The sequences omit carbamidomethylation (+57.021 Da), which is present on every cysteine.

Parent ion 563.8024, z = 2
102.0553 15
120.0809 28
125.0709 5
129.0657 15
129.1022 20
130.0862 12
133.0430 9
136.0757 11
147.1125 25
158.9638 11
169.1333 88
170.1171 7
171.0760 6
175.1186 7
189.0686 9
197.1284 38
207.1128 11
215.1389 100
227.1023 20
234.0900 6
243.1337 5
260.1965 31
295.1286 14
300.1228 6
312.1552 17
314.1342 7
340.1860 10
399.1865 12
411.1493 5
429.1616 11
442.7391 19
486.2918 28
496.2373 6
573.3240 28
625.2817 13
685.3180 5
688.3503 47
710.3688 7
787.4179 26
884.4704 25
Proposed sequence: EIPVDSPELK
Estimated probability: 99%
Also possible: none found
PTMs: none | Molecular formula: C50H83N11O18 | Calculated monoisotopic mass: 1125.5918 Da | Explained intensity: 79% | Bonds covered: 7 of 9 | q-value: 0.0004 | Observed mass: 1125.590 Da | Stretches of unproven order: E1-I2, P7-E8
Ion assignments:
102.0553 15 a1
120.0809 28 ?
125.0709 5 ?
129.0657 15 ?
129.1022 20 y1-H2O
130.0862 12 y1-NH3
133.0430 9 ?
136.0757 11 ?
147.1125 25 y1
158.9638 11 ?
169.1333 88 internal-PV-CO
170.1171 7 ?
171.0760 6 ?
175.1186 7 ?
189.0686 9 ?
197.1284 38 internal-PV
207.1128 11 ?
215.1389 100 a2
227.1023 20 internal-PE
234.0900 6 ?
243.1337 5 b2
260.1965 31 y2
295.1286 14 ?
300.1228 6 ?
312.1552 17 internal-PVD
314.1342 7 internal-SPE
340.1860 10 b3
399.1865 12 internal-PVDS
411.1493 5 ?
429.1616 11 internal-DSPE
442.7391 19 y8(2+)
486.2918 28 y4
496.2373 6 internal-PVDSP
573.3240 28 y5
625.2817 13 internal-PVDSPE
685.3180 5 ?
688.3503 47 y6
710.3688 7 ?
787.4179 26 y7
884.4704 25 y8

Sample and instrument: The specimen is from Rattus norvegicus. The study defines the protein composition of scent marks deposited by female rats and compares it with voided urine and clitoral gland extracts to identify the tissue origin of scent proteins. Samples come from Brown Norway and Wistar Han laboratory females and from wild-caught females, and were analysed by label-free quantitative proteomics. Recorded for this sample: method: nanoLC-MS/MS, data-dependent acquisition, label-free. Protease used: trypsin.